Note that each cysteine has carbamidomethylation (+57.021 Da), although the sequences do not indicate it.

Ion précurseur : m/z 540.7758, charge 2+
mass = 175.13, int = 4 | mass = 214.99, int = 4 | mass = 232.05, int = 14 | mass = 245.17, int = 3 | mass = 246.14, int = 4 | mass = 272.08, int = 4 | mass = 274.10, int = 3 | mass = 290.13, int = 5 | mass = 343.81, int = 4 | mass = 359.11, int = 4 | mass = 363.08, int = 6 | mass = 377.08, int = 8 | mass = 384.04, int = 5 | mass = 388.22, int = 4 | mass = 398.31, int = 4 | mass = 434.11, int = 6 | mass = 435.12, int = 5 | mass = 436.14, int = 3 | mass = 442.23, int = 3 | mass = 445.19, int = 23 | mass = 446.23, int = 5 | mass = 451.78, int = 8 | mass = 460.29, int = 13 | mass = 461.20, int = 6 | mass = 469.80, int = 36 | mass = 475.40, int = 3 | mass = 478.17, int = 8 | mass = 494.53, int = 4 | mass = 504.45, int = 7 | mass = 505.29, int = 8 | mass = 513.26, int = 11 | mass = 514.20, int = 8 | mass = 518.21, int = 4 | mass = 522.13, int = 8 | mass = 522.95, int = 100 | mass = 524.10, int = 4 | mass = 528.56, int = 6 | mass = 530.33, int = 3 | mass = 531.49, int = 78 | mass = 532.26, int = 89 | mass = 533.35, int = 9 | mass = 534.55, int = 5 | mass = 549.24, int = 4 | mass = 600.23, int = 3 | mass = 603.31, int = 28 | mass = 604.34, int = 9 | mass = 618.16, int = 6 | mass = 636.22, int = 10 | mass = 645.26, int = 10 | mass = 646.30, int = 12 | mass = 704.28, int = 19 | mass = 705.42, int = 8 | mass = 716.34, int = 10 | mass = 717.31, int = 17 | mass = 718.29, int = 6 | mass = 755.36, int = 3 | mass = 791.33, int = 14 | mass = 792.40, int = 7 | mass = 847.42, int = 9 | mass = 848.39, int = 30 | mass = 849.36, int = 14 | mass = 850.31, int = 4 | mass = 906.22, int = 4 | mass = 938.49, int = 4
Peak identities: 175.13 -> y1 +R, 274.10 -> y2 +V, 388.22 -> y3 +N, 445.19 -> y4 +G, 532.26 -> y5 +S, 603.31 -> y6 +A, 704.28 -> y7 +T, 791.33 -> y8 +S, 938.49 -> y9 +F, 469.80 -> y9(2+), 505.29 -> y10(2+) +A, 290.13 -> b3 +AAF, 377.08 -> b4 +S, 478.17 -> b5 +T, 549.24 -> b6 +A, 636.22 -> b7 +S, 272.08 -> b3-18, 359.11 -> b4-18, 618.16 -> b7-18, 531.49 -> precursor-18(2+), 446.23 -> y4 13C, 533.35 -> y5 13C, 604.34 -> y6 13C, 705.42 -> y7 13C, 792.40 -> y8 13C
Possible identities:
1) AAFSTASGNVR (99%)
Modifications: none; Theoretical neutral mass: 1079.5360 Da; Error: +1.0 ppm; Matched intensity: 52%; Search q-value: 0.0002; Protein match: Coatomer subunit zeta (CHLRE_12g561200v5, A8JHN4); Protein's organism: Chlamydomonas reinhardtii; Observed mass: 1079.537 Da; Order taken from the database: none

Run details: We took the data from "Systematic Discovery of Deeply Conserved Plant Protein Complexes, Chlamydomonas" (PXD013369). Sample source (organism): Chlamydomonas reinhardtii. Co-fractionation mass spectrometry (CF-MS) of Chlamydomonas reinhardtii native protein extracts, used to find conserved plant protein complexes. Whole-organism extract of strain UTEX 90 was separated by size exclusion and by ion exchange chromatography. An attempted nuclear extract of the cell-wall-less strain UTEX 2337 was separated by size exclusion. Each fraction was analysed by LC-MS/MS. Sample conditions: run type: fraction series; strain: UTEX 2337 (cell wall-less); material: whole cells; extract: nuclear extract (CelLytic PN kit); method: size exclusion fractionation (BioSep-SEC-s4000), Orbitrap Fusion; fraction: 14. Proteins were proteolysed with trypsin. Fragment m/z values are accurate only to about 0.5.